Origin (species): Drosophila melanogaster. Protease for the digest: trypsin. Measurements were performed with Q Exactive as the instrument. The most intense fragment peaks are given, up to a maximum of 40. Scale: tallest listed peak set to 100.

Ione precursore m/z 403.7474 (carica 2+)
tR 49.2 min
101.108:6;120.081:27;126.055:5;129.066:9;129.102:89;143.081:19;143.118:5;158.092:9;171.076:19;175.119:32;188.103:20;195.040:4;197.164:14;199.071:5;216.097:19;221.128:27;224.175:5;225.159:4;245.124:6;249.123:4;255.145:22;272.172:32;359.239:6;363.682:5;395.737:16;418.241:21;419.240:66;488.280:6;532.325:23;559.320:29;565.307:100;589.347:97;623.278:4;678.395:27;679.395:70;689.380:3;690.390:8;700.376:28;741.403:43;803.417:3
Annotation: 175.119 y1 +R, 418.241 y4 +GVS, 565.307 y5 +F, 678.395 y6 +L, 158.092 y1-NH3, 245.124 y2-NH3, 224.175 b2-H2O, 225.159 b2-NH3, 101.108 a1, 120.081 immonium F
Plausible peptides:
- KLFGVSR, probability 98%
Formula: C37H63N11O9
From protein: Male fertility factor kl3 (kl-3, A8Y5B7)
Protein's organism: Drosophila melanogaster
Measured neutral mass: 805.480 Da